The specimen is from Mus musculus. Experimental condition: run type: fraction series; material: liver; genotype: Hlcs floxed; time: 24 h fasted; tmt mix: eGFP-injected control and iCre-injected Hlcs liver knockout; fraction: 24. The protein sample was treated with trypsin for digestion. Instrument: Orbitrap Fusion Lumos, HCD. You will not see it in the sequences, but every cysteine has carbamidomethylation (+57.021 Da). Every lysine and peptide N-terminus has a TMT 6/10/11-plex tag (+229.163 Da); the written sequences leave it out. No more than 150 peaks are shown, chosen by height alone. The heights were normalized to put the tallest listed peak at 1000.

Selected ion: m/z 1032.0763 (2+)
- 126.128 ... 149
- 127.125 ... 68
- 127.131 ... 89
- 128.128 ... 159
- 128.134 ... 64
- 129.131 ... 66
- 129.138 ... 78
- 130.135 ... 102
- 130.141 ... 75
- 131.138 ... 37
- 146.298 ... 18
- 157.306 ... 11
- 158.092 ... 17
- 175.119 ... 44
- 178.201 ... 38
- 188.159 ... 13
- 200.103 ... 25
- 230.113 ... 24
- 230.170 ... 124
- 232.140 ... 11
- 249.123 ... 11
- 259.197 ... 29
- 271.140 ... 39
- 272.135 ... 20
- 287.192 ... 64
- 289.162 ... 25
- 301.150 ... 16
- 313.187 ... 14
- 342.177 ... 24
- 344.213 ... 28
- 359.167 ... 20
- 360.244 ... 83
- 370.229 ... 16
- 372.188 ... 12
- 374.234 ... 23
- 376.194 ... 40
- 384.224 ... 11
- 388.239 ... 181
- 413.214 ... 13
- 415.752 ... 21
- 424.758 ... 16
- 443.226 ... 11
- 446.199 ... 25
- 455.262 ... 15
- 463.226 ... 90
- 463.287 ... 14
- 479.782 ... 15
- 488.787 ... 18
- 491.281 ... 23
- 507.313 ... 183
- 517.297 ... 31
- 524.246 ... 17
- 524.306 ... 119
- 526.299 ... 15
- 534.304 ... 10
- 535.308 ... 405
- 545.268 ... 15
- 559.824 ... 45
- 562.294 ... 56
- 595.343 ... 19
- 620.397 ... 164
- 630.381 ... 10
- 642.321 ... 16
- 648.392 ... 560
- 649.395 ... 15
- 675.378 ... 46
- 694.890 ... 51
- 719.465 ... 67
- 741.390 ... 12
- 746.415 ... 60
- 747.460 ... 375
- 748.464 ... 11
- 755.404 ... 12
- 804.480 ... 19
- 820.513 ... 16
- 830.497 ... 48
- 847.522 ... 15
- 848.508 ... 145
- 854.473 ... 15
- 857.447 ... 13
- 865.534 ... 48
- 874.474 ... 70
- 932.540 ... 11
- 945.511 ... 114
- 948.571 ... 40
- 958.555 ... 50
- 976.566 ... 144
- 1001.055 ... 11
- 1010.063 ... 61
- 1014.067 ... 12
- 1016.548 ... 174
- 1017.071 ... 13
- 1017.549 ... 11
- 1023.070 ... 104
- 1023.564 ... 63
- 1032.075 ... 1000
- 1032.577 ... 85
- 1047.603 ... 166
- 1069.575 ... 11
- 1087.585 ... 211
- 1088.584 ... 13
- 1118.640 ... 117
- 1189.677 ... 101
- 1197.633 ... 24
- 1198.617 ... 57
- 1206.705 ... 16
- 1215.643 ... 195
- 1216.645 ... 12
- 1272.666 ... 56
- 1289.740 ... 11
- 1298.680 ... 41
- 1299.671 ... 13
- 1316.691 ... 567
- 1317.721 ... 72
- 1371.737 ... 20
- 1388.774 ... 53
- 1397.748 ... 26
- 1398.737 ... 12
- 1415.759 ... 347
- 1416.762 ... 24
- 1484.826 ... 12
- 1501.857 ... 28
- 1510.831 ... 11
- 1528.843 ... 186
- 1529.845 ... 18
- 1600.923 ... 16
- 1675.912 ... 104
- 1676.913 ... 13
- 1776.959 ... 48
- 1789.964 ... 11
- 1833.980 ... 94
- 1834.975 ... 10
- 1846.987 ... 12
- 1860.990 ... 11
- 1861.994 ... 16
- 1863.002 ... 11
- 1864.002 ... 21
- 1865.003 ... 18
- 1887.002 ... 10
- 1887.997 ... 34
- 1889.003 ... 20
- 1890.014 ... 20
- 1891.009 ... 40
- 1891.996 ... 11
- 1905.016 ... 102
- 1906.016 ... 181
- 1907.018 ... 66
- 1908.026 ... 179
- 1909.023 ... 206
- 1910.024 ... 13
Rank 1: GTFLVTQAAAQALVSSGGR (0.99)
PTMs: only the fixed ones
Precursor mass error: +0.3 ppm
Intensity explained: 80%
Bonds covered: 18 of 18
From protein: (3R)-3-hydroxyacyl-CoA dehydrogenase (Hsd17b8, P50171)
Organism: Mus musculus
Measured neutral mass: 2062.138 Da
What each peak is:
| m/z | ion |
|---|---|
| 1032.075 | prec²⁺ |
| 1316.691 | y(14) |
| 648.392 | b(4) |
| 535.308 | b(3) |
| 747.460 | b(5) |
| 1415.759 | y(15) |
| 1087.585 | y(12) |
| 1215.643 | y(13) |
| 1528.843 | y(16) |
| 507.313 | a(3) |
| 388.239 | b(2) |
| 1016.548 | y(11) |
| 1047.603 | b(8) |
| 620.397 | a(4) |
| 128.128 | reporter ion |
| 126.128 | reporter ion |
| 848.508 | b(6) |
| 976.566 | b(7) |
| 230.170 | whole tag |
| 1118.640 | b(9) |
| 945.511 | y(10) |
| 1023.070 | prec-H2O²⁺ |
| 1675.912 | y(17) |
| 130.135 | reporter ion |
| 1189.677 | b(10) |
| 463.226 | y(5) |
| 127.131 | reporter ion |
| 1032.577 | prec²⁺ isotope |
| 360.244 | a(2) |
| 129.138 | reporter ion |
| 130.141 | reporter ion |
| 874.474 | y(9) |
| 127.125 | reporter ion |
| 719.465 | a(5) |
| 129.131 | reporter ion |
| 287.192 | b(1) |
| 128.134 | reporter ion |
| 1023.564 | prec-H2O²⁺ isotope |
| 746.415 | y(8) |
| 1198.617 | y(13)-NH3 |
| 562.294 | y(6) |
| 1388.774 | b(12) |
| 958.555 | b(7)-H2O |
| 830.497 | b(6)-H2O |
| 1776.959 | y(18) |
| 675.378 | y(7) |
| 175.119 | y(1) |
| 1298.680 | y(14)-H2O |
| 376.194 | y(4) |
| 948.571 | a(7) |
| 271.140 | internal QAA |
| 131.138 | reporter ion |
| 517.297 | b(3)-H2O |
| 259.197 | a(1) |
| 1501.857 | b(13) |
| 1397.748 | y(15)-H2O |
| 289.162 | y(3) |
| 446.199 | y(5)-NH3 |
| 200.103 | internal QA |
| 342.177 | internal QAAA |
| 1416.762 | y(15) isotope |
| 230.113 | internal TQ |
| 1197.633 | y(13)-H2O |
| 359.167 | y(4)-NH3 |
| 1371.737 | b(12)-NH3 |
| 272.135 | y(3)-NH3 |
| 1529.845 | y(16) isotope |
| 158.092 | y(1)-NH3 |
| 301.150 | internal TQA |
| 820.513 | a(6) |
| 370.229 | b(2)-H2O |
| 1600.923 | b(14) |
| 545.268 | y(6)-NH3 |
| 649.395 | b(4) isotope |
| 313.187 | internal QAL |
| 1088.584 | y(12) isotope |
| 857.447 | y(9)-NH3 |
| 1676.913 | y(17) isotope |
| 372.188 | internal TQAA |
| 1484.826 | b(13)-NH3 |
| 1216.645 | y(13) isotope |
| 748.464 | b(5) isotope |
| 1510.831 | y(16)-H2O |
| 249.123 | internal TF |
| 1017.549 | y(11) isotope |
| 384.224 | internal AQAL |
| 232.140 | y(2) |
| 1069.575 | y(12)-H2O |
| 630.381 | b(4)-H2O |